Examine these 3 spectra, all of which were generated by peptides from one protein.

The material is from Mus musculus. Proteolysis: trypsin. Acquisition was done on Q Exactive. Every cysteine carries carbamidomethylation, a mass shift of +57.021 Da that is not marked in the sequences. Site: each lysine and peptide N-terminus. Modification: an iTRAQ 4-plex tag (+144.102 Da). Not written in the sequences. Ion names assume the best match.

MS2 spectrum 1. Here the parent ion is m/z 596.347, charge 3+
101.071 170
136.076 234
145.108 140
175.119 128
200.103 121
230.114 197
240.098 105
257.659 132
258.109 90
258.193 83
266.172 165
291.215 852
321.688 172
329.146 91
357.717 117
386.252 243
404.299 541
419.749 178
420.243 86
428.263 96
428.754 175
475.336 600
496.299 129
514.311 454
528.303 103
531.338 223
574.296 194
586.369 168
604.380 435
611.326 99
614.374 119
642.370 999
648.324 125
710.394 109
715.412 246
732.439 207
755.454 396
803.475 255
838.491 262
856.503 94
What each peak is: y1 at 291.215; y2 at 404.299; y3 at 475.336; y4 at 604.380; y5 at 732.439; y6 at 803.475; b1 at 258.193; b2 at 386.252; b3 at 514.311; b4 at 642.370; b5 at 755.454; b6 at 856.503; y4-H2O at 586.369; y5-NH3 at 715.412; y5-H2O^2 at 357.717; b3-H2O at 496.299; b6-H2O at 838.491; a4 at 614.374; int(QA) at 200.103; int(TQ) at 230.114; int(QE-H2O) at 240.098; int(QE) at 258.109; int(AQE) at 329.146; imm Q at 101.071; cleaved tag at 145.108
Best match: LQQQLTQAQEALK (99%)

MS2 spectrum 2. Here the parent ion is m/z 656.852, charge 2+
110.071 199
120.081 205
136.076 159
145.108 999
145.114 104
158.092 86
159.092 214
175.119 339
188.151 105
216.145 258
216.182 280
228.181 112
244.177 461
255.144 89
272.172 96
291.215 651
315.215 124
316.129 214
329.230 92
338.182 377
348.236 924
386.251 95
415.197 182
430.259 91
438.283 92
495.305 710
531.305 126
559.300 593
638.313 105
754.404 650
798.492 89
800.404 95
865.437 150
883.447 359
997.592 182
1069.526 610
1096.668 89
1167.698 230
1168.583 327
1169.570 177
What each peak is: y1 at 291.215; y2 at 348.236; y3 at 495.305; y5 at 754.404; y6 at 883.447; y7 at 1069.526; b1 at 244.177; b2 at 430.259; b3 at 559.300; y4-NH3 at 638.313; y6-H2O at 865.437; a1 at 216.182; a3 at 531.305; int(WE) at 316.129; int(WEV) at 415.197; imm F at 120.081; imm W at 159.092; cleaved tag at 145.108
Best match: VWEVCFGK (99%)

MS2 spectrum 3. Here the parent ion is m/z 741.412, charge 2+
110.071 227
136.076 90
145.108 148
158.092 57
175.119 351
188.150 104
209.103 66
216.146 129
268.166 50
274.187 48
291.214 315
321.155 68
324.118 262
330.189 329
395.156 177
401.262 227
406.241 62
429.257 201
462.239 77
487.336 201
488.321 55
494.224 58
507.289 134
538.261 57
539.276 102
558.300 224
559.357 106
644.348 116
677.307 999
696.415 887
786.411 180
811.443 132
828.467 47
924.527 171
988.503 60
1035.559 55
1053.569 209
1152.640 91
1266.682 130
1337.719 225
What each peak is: y1 at 175.119; y2 at 274.187; y4 at 488.321; y5 at 559.357; y6 at 696.415; y7 at 811.443; y8 at 924.527; y9 at 1053.569; y10 at 1152.640; y11 at 1266.682; b1 at 216.146; b2 at 330.189; b3 at 429.257; b4 at 558.300; b6 at 786.411; b7^2 at 462.239; y1-NH3 at 158.092; y9-H2O at 1035.559; b9-H2O^2 at 539.276; a1 at 188.150; a3 at 401.262; int(HA) at 209.103; imm H at 110.071; cleaved tag at 145.108
Best match: ANVELDHATLVR (99%)

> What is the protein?
Transducin beta-like protein 2 (Tbl2, Q9R099).

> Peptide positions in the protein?
ANVELDHATLVR (128-139), VWEVCFGK (251-258), LQQQLTQAQEALK (423-435).

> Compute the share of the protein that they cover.
Residue count: 33 covered of 442 total (7%).